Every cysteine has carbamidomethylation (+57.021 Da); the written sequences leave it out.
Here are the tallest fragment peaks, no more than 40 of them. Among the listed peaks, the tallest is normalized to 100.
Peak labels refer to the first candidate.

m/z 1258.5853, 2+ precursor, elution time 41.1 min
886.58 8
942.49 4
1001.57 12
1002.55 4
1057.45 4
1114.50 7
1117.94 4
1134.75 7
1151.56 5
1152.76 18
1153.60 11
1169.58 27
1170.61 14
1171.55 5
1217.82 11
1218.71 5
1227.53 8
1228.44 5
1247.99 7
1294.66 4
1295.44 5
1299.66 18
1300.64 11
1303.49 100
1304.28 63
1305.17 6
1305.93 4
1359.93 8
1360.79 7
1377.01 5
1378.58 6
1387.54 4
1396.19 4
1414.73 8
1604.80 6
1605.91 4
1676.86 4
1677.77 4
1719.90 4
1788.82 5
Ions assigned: {"942.49": "y8+", "1299.66": "y11+ +PFL", "1414.73": "y12+ +D", "1676.86": "y14+ +DF", "1152.76": "y20++", "1217.82": "b11+", "1218.71": "b11+ M+1", "1300.64": "y11+ M+1", "1677.77": "y14+ M+1"}
Putative peptide: VLGNNDVQDFDPFLMLDSFDSK [about even]

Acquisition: The sample analysed here came from Eubacterium limosum. Sample conditions: strain: ATCC 8486; genome: CP019962.1; material: cells; treatment: gamma-butyrobetaine as growth substrate; dose: 50 mM; medium: defined anaerobic low salt medium. Digest: trypsin. The measurements were made on Orbitrap Fusion. Fragment m/z values are accurate only to about 0.5.